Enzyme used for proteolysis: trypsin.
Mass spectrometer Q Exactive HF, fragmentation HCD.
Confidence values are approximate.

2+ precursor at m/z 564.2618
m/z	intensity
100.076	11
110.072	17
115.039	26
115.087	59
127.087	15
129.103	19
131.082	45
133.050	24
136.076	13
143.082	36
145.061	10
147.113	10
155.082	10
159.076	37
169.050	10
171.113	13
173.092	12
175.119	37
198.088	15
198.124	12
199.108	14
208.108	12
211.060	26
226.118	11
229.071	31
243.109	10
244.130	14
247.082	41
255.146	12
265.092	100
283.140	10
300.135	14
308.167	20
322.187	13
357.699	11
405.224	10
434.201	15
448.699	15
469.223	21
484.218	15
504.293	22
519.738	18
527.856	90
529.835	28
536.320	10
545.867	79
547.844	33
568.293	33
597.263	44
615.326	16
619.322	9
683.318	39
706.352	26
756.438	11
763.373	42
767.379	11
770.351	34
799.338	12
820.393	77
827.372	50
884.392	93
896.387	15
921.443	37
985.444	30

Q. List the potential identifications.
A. AATGGSDVM[Oxidation]FR [99%]

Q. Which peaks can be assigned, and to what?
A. 175.119 is y1 +R, 322.187 is y2 +F, 469.223 is y3 +M[Oxidation], 568.293 is y4 +V, 683.318 is y5 +D, 770.351 is y6 +S, 827.372 is y7 +G, 884.392 is y8 +G, 985.444 is y9 +T, 143.082 is b2 +AA, 244.130 is b3 +T, 405.224 is y3-CH4SO, 504.293 is y4-CH4SO, 619.322 is y5-CH4SO, 706.352 is y6-CH4SO, 763.373 is y7-CH4SO, 820.393 is y8-CH4SO, 921.443 is y9-CH4SO, 484.218 is y9-H2O^2+, 519.738 is y10-H2O^2+, 226.118 is b3-H2O, 283.140 is b4-H2O, 115.087 is a2